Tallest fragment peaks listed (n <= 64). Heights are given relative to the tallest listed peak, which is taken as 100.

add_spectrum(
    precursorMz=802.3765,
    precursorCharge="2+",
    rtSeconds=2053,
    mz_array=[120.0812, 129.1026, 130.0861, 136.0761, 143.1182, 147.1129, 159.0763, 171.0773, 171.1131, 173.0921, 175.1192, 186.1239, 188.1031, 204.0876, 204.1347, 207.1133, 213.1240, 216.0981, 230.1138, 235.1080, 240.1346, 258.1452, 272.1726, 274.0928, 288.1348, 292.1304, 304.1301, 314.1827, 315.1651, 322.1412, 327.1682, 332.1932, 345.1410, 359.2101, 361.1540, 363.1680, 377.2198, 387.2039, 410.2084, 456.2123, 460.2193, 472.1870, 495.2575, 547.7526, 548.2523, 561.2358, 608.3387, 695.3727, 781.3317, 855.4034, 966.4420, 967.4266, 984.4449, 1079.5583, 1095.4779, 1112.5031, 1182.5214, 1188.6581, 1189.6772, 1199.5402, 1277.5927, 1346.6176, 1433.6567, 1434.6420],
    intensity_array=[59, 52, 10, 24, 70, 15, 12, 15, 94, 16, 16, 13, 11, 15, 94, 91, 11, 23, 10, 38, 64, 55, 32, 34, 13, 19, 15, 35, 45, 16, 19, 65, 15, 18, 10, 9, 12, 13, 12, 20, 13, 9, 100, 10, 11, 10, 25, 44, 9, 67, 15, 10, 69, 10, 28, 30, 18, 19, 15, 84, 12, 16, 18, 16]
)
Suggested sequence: VASFSQEC[+57.0215]SLYQGK
Conf.: 99%
Next best: -
PTMs: carbamidomethylation on C8
Elemental formula: C69H106N18O24S
Theoretical neutral mass: 1602.7348 Da
Mass error: +2.3 ppm
Explained intensity: 80%
Cleavages seen: 12 of 13
Observed mass: 1602.738 Da
Annotation: immonium F at 120.0812, y1-H2O+ at 129.1026, y1-NH3+ at 130.0861, immonium Y at 136.0761, a2+ at 143.1182, y1+ at 147.1129, internal AS at 159.0763, b2+ at 171.1131, y2-H2O+ at 186.1239, internal SQ-CO at 188.1031, y2+ at 204.1347, internal SF-CO at 207.1133, internal SQ at 216.0981, internal SF at 235.1080, b3-H2O+ at 240.1346, b3+ at 258.1452, internal YQ at 292.1304, internal SFS-H2O at 304.1301, y3-H2O+ at 314.1827, y3-NH3+ at 315.1651, internal SFS at 322.1412, y3+ at 332.1932, internal SQE at 345.1410, internal C[+57.0215]SL at 361.1540, internal FSQ at 363.1680, b4-H2O+ at 387.2039, y4+ at 495.2575, y9-H2O++ at 547.7526, y9-H2O++ isotope at 548.2523, y5+ at 608.3387, y6+ at 695.3727, y7+ at 855.4034, y8-H2O+ at 966.4420, y8-NH3+ at 967.4266, y8+ at 984.4449, y9-NH3+ at 1095.4779, y9+ at 1112.5031, y10-NH3+ at 1182.5214, y10+ at 1199.5402, y11+ at 1346.6176

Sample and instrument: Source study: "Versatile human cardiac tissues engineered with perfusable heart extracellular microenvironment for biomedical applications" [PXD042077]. The biological source of the sample is Sus scrofa domesticus. Recorded for this sample: material: decellularized heart extracellular matrix hydrogel. Peptides were generated by digestion with trypsin. MS/MS on Q Exactive HF, fragmentation by HCD.